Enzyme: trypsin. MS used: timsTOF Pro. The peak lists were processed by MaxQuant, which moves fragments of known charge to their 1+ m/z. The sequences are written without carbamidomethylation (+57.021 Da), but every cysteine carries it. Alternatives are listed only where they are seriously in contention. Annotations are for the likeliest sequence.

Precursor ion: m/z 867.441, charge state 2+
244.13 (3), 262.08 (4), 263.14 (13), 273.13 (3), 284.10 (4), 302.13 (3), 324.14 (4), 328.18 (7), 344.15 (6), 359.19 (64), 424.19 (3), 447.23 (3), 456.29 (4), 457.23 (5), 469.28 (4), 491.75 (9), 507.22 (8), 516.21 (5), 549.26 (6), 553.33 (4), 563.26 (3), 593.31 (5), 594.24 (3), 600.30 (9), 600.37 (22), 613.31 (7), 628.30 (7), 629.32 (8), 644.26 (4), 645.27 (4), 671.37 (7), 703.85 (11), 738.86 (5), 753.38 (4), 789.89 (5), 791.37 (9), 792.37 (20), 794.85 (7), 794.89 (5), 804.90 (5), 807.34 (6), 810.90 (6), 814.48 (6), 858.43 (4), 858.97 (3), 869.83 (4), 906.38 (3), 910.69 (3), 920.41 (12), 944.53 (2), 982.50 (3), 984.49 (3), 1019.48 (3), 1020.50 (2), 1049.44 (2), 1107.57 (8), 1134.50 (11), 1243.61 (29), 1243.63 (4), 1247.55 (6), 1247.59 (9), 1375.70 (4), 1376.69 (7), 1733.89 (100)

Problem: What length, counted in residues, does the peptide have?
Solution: Number of residues: 14.

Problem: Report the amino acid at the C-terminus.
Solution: That is lysine (K).

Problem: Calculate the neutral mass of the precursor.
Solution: Mass (neutral) 1732.867 Da, computed as (m/z − 1.00728) × 2.

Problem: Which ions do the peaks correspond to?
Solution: 244.13 -> y2-H2O, 328.18 -> b3, 344.15 -> int(EVD), 359.19 -> y3, 469.28 -> y4-H2O, 563.26 -> int(VYHY), 600.37 -> y5, 613.31 -> y10-H2O++, 628.30 -> b5, 703.85 -> y11++, 753.38 -> y12++, 791.37 -> b6, 858.43 -> prec-H2O++, 920.41 -> b7, 1019.48 -> b8, 1134.50 -> b9, 1243.63 -> y10, 1247.59 -> b10

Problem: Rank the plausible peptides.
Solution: IDVYHYEVDIKPDK
Probability correct: 99%

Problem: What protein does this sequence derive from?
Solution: Protein argonaute-1 (AGO1, Q9UL18), residues 50 to 63.